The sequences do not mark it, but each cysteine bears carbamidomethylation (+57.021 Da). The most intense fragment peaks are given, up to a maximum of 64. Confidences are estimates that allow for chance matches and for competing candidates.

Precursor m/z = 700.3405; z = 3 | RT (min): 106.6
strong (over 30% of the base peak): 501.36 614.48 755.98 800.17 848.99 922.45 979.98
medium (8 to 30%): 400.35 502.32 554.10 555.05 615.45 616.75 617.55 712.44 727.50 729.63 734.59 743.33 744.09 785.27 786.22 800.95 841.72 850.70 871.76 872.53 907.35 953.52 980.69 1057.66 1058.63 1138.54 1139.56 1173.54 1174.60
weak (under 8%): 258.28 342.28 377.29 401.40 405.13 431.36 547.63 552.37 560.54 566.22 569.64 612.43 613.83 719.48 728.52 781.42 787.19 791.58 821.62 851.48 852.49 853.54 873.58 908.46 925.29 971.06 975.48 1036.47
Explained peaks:
m/z 400.35: y(3)
m/z 501.36: y(4)
m/z 614.48: y(5)
m/z 727.50: y(6)
m/z 907.35: y(14)++
m/z 552.37: b(4)
m/z 975.48: b(7)
m/z 1138.54: b(8)
m/z 743.33: b(11)++
m/z 800.17: b(12)++
m/z 850.70: b(13)++
m/z 734.59: b(11)-H2O++
m/z 841.72: b(13)-H2O++
m/z 258.28: a(2)
m/z 401.40: y(3) M+1
m/z 502.32: y(4) M+1
m/z 615.45: y(5) M+1
m/z 728.52: y(6) M+1
m/z 1139.56: b(8) M+1
Rank 1: VWHEPYYYSM[Oxidation]IITPQR, confident
Elemental formula: C99H139N23O26S | Monoisotopic mass: 2097.9982 Da | Precursor error: +0.7 ppm | Intensity explained: 34% | Bond coverage: 8 of 15 | Protein: Alkylphosphonate ABC transporter (B9G79_14220, A0A1Z3NAY7)

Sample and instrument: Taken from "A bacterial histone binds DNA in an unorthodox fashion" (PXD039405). Conditions of this sample: organism: Bdellovibrio bacteriovorus; material: cells; extract: sucrose gradient top fraction (soluble cytosolic proteins); method: LTQ Orbitrap Velos, CID, 120 min stepped gradient. Digest: trypsin. Fragmentation method: CID. Low-resolution MS/MS; allow 0.5 m/z on fragment masses.